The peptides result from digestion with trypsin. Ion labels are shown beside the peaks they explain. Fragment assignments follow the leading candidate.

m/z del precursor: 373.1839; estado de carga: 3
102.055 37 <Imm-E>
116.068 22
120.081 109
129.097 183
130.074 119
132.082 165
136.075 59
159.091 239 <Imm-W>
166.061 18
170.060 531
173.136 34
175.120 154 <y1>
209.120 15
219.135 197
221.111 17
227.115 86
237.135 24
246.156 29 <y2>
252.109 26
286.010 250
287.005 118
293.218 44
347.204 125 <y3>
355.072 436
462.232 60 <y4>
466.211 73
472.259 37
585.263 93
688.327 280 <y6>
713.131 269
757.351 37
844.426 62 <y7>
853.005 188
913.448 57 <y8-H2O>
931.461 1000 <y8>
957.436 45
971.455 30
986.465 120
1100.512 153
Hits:
1) WSRPEDTAR (99%)
Molecular formula: C47H72N16O16
Theoretical neutral mass: 1116.5312 Da
Observed mass: 1116.530 Da
Termini: one end was not made by the enzyme